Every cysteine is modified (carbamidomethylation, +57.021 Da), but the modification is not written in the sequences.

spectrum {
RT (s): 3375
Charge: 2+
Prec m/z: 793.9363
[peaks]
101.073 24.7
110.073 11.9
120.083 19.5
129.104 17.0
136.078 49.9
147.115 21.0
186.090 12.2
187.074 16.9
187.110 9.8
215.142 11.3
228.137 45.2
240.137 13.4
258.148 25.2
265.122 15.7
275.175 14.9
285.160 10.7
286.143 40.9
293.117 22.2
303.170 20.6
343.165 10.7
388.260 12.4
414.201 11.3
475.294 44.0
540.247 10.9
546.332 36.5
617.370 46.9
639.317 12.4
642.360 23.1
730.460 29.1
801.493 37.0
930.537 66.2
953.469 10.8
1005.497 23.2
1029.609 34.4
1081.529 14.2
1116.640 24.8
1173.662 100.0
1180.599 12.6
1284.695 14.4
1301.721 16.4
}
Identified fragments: y1 +K = 147.12, y2 +Q = 275.18, y3 +L = 388.26, y4 +S = 475.29, y5 +A = 546.33, y6 +A = 617.37, y7 +L = 730.46, y8 +A = 801.49, y9 +E = 930.54, y10 +V = 1029.61, y11 +S = 1116.64, y12 +G = 1173.66, y13 +Q = 1301.72, b2 +AD = 187.07, b3 +V = 286.14, b4 +Q = 414.20, y1-H2O = 129.10, y13-NH3 = 1284.70, y13-H2O++ = 642.36, b6-H2O = 540.25, b7-H2O = 639.32, b10-NH3 = 953.47, a3 = 258.15, internal QG = 186.09, internal SV = 187.11, internal VQ = 228.14, internal VQG = 285.16, internal DVQ = 343.17, imm Q = 101.07
Candidate peptides:
1. ADVQGSVEALAASLQK - 99%
Modifications: none
Mass error: +16.9 ppm
Intensity explained: 78%
Backbone bonds with an ion: 14 of 15

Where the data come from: Sample conditions: material: bacterial cells; medium: meat simulation medium; time: exponential growth phase. Proteolytic enzyme: trypsin. Precursors were fragmented using HCD; instrument: Q Exactive HF-X.